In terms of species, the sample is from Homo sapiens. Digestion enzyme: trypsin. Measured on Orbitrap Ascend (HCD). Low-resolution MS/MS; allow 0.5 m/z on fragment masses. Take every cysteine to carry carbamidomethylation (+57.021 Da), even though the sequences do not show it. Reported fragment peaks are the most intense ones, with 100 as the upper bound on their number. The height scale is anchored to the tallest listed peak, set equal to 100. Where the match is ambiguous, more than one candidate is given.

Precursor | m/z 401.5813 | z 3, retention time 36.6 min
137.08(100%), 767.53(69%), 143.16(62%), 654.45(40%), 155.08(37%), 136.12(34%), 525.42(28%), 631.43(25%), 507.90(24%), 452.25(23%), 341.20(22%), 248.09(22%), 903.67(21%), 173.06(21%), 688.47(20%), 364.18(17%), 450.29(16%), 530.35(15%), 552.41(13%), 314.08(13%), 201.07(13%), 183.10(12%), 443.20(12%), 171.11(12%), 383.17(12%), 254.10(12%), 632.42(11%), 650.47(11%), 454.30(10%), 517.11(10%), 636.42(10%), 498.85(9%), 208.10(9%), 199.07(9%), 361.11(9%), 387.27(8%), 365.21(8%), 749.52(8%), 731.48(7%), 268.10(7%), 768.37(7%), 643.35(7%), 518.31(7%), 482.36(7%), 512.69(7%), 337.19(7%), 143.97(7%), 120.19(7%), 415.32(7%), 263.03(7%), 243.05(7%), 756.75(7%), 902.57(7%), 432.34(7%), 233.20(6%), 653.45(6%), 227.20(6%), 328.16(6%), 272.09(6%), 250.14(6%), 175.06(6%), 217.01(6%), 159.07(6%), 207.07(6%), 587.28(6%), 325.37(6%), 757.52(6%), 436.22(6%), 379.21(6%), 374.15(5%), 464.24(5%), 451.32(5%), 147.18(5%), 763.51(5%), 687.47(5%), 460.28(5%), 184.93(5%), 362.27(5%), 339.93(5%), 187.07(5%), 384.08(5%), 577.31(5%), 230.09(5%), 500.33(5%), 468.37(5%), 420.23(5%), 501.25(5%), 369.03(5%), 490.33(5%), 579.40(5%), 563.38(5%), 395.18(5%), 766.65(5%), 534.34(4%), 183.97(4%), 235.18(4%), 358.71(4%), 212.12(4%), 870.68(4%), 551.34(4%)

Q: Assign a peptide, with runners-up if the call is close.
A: VAEK(+8.01)LEALSVK(+8.01)
Probability correct: 99%
Close rivals: -

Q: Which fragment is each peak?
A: {"155.08": "y1", "341.20": "y3", "454.30": "y4", "525.42": "y5", "654.45": "y6", "767.53": "y7", "903.67": "y8", "452.25": "y8^2", "517.11": "y9^2", "552.41": "y10^2", "171.11": "b2", "749.52": "b7", "137.08": "y1-H2O", "636.42": "y6-H2O", "507.90": "y9-H2O^2", "143.16": "a2", "768.37": "y7 iso1"}

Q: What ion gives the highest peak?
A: The signal at m/z 137.08 is annotated y1-H2O: the last residue (K), charge 1+ after loss of water.

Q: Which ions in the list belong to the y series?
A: y1, y3, y4, y5, y6, y7, y8, y9 and y10.

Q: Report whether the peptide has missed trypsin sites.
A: None were missed.

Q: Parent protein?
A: Ran-specific GTPase-activating protein (RANBP1, P43487), residues 180 to 190.